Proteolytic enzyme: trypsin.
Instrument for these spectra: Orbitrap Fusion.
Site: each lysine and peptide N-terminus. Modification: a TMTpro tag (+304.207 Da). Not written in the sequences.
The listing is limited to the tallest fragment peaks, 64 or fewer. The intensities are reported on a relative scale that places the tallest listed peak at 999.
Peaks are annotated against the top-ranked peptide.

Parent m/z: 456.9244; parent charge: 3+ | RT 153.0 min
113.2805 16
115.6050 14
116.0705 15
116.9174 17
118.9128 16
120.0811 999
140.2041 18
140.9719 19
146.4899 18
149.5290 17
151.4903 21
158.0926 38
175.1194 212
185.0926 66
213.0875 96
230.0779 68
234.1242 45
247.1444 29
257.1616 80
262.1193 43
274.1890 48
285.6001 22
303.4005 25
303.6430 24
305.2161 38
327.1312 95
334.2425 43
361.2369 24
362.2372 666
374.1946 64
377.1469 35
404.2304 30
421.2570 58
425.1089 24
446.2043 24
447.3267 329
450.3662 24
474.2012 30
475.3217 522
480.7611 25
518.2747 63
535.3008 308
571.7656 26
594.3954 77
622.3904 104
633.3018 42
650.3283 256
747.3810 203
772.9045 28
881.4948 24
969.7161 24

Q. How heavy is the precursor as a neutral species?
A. 1367.751 Da, where the mass equals 3 times (m/z − 1.00728).

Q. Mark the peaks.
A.
175.1194 → y1+ +R
274.1890 → y2+ +V
421.2570 → y3+ +F
535.3008 → y4+ +N
650.3283 → y5+ +D
747.3810 → y6+ +P
374.1946 → y6++
362.2372 → b1+ +G
475.3217 → b2+ +L
622.3904 → b3+ +F
158.0926 → y1-NH3+
257.1616 → y2-NH3+
404.2304 → y3-NH3+
518.2747 → y4-NH3+
633.3018 → y5-NH3+
334.2425 → a1+
447.3267 → a2+
594.3954 → a3+
185.0926 → PD-CO internal
213.0875 → PD internal
230.0779 → DN internal
234.1242 → NF-CO internal
247.1444 → FV internal
262.1193 → NF internal
327.1312 → PDN internal
377.1469 → DNF internal
474.2012 → FPDN internal
120.0811 → immonium F
305.2161 → tag ion

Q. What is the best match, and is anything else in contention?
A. GLFPDNFVR
Match confidence: 99%

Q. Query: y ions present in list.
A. y1, y2, y3, y4, y5 and y6.